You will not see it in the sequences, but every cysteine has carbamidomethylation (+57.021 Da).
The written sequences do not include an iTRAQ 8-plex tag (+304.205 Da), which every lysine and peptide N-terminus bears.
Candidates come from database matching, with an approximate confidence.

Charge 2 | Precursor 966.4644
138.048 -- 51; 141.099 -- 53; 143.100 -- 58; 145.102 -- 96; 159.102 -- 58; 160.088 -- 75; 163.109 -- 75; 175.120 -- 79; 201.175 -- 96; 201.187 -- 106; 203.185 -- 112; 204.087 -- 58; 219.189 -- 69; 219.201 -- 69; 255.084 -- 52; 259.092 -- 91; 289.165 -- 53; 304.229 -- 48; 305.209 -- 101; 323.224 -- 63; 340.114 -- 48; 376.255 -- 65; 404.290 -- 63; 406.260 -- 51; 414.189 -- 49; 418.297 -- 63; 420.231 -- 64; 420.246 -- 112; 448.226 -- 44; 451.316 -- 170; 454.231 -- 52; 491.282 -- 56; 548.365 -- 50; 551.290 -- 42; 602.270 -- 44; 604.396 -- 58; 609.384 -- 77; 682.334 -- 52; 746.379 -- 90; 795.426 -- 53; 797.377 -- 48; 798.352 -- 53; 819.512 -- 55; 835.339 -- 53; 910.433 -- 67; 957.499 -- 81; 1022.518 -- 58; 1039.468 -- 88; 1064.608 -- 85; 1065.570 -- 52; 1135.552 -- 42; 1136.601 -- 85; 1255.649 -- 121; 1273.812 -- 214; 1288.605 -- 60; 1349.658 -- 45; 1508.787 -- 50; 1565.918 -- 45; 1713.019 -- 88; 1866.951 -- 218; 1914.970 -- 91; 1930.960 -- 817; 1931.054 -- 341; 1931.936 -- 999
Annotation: 175.120 (y1) | 289.165 (y2) | 746.379 (y6) | 1135.552 (y9) | 420.246 (b1) | 551.290 (b2) | 910.433 (b5) | 1039.468 (b6)
What it could be:
1) DMMDIEFTVQENR | probable
Mods: only the fixed ones
Calculated monoisotopic mass: 1930.9072 Da
Error: +3.7 ppm
Backbone bonds with an ion: 8 of 12
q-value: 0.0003

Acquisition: Species of origin: Arachis hypogaea. Sample conditions: run type: fraction series; material: shell; extract: high-pH reversed-phase peptide fraction; itraq channels: mixed treatment conditions. Proteolytic enzyme: trypsin. Recorded on TripleTOF 5600.